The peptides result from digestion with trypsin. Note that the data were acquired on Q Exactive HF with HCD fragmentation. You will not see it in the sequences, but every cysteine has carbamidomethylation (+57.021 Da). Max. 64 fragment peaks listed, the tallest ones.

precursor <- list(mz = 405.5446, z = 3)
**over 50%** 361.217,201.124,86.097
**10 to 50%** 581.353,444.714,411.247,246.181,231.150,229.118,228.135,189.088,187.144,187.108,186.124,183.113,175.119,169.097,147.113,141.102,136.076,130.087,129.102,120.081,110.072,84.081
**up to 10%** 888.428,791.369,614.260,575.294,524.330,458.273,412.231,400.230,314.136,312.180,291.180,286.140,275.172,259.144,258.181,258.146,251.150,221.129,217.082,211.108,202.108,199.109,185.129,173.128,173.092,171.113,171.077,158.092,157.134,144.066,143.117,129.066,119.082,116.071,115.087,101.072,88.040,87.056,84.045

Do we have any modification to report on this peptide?
None.

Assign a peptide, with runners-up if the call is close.
1) INVPTDYHQK [near certain, 99%]

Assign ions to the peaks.
- 86.097: imm L/I
- 147.113: y1
- 129.102: y1-H2O
- 110.072: imm H
- 84.081: imm K-NH3
- 130.087: y1-NH3
- 228.135: b2
- 136.076: imm Y
- 444.714: y7++
- 791.369: y6
- 88.040: imm D
- 888.428: y7
- 211.108: b2-NH3
- 412.231: y3
- 575.294: y4
- 84.045: imm Q-NH3
- 258.146: y2-NH3
- 101.072: imm Q
- 87.056: imm N
- 314.136: internal PTD
- 614.260: internal PTDYH
- 275.172: y2

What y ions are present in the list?
y1, y2, y3, y4, y6 and y7.